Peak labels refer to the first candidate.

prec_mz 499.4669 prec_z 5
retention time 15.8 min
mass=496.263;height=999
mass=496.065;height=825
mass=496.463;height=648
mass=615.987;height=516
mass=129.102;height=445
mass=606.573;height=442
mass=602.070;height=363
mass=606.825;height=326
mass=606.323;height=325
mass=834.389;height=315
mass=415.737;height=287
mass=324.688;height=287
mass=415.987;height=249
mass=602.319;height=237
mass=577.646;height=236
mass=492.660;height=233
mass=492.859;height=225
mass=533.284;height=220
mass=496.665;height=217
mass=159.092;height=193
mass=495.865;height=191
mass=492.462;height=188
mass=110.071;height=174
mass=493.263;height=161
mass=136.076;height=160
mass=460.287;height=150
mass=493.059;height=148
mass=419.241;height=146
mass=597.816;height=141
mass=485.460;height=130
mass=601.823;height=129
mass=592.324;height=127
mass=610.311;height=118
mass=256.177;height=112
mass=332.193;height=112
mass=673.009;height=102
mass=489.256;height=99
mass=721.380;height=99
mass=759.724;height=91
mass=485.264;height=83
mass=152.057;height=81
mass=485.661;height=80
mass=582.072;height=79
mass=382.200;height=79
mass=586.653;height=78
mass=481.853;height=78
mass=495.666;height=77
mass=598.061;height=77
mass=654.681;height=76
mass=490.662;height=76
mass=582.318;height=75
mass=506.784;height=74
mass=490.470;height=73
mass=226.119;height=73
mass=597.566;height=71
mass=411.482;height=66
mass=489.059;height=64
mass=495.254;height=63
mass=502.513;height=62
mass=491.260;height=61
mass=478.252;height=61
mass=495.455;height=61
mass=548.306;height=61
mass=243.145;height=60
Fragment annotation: 136.076 (immonium Y); 159.092 (immonium W); 256.177 (b2); 324.688 (y6++); 332.193 (y3); 382.200 (y7++); 419.241 (b3); 460.287 (y4); 495.254 (y9-NH3++); 495.865 (precursor-H2O^5); 496.065 (precursor-NH3^5); 496.263 (precursor-NH3^5 13C); 496.463 (precursor-NH3^5 13C2); 496.665 (precursor-NH3^5 13C3); 533.284 (b4); 577.646 (b13+++); 592.324 (y15+++); 615.987 (b14+++); 721.380 (b17+++); 834.389 (b6)
Potential peptides: {"RVYNWDVKRRNKDDSTKNKA": 0.99}
Modifications: none; Molecular formula: C106H173N37O33; Theoretical neutral mass: 2492.2997 Da; Mass error: -0.6 ppm; Explained intensity: 48%; Source protein: Prefoldin subunit 3 (VBP1, P61758); Protein positions: 178-197; Measured neutral mass: 2492.298 Da; Order not fixed by the main ion series: R1-V2, V7-D13, S15-T16, N18-A20

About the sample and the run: The study covers Escherichia coli and Homo sapiens. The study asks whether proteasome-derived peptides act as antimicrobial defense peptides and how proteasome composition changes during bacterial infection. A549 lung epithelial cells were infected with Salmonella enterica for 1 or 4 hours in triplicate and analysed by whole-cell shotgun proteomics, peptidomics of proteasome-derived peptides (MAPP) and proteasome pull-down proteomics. The sample: strain: A549; material: cells. The workflow contained no protease digestion step. Note that the data were acquired on Orbitrap Exploris 480 with HCD fragmentation.